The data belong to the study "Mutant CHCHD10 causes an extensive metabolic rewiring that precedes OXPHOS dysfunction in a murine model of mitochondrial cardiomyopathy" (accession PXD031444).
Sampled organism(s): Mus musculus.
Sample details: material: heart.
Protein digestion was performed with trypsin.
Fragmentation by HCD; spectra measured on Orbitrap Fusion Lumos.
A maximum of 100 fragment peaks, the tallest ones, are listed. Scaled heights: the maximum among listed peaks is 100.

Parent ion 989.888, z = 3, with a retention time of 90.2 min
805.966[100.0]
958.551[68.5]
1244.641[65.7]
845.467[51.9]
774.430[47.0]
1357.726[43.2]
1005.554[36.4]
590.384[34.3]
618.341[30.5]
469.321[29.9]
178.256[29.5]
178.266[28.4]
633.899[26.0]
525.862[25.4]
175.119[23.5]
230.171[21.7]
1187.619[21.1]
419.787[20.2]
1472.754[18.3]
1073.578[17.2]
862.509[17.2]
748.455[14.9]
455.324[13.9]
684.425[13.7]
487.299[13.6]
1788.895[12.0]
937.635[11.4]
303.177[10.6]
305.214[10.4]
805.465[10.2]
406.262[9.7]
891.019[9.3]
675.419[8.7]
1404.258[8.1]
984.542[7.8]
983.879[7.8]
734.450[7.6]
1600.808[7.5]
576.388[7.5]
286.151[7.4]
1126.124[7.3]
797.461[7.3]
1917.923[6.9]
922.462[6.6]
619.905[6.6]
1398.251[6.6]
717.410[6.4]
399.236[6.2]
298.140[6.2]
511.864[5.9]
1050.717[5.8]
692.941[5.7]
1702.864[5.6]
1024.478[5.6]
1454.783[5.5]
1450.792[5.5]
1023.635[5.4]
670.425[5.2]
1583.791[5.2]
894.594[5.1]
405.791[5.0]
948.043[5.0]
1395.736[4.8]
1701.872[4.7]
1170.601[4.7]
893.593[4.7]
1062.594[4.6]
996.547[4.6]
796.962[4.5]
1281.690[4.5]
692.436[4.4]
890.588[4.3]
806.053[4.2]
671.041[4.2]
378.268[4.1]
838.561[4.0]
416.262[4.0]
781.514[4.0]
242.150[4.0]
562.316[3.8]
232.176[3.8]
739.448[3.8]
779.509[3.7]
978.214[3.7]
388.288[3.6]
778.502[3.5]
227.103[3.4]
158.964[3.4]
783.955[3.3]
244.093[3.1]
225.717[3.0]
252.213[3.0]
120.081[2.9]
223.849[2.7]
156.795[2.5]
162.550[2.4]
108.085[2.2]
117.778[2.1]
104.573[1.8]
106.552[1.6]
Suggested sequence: (tmtpro)-TK(tmtpro)VIESTQDLGNDLAGVMALQR
Certainty: 99%
Elemental formula: C115[13C]14H221N31[15N]4O41S | Explained intensity: 75% | Cleavages seen: 21 of 21 | Species: Mus musculus | Precursor neutral mass: 2966.642 Da | Residues whose order the peaks leave open: none
Annotated peaks: 175.119 -> y1; 242.150 -> int LQ; 244.093 -> int QD; 286.151 -> y2-NH3; 303.177 -> y2; 305.214 -> whole tag; 378.268 -> a1; 399.236 -> y3-NH3; 406.262 -> b1; 416.262 -> y3; 419.787 -> b2 2+; 469.321 -> b3 2+; 487.299 -> y4; 525.862 -> b4 2+; 590.384 -> b5 2+; 618.341 -> y5; 633.899 -> b6 2+; 675.419 -> b7-H2O 2+; 684.425 -> b7 2+; 717.410 -> y6; 739.448 -> b8-H2O 2+; 748.455 -> b8 2+; 774.430 -> y7; 796.962 -> b9-H2O 2+; 797.461 -> b9-H2O 2+ iso1; 805.966 -> b9 2+; 838.561 -> b2; 845.467 -> y8; 862.509 -> b10 2+; 891.019 -> b11 2+; 937.635 -> b3; 948.043 -> b12 2+; 958.551 -> y9; 983.879 -> precursor-H2O 3+; 996.547 -> b13-H2O 2+; 1005.554 -> b13 2+; 1050.717 -> b4; 1073.578 -> y10; 1126.124 -> b16 2+; 1170.601 -> y11-NH3; 1187.619 -> y11; 1244.641 -> y12; 1281.690 -> y21 2+; 1357.726 -> y13; 1472.754 -> y14; 1583.791 -> y15-NH3; 1600.808 -> y15; 1701.872 -> y16; 1702.864 -> y16 iso1; 1788.895 -> y17; 1917.923 -> y18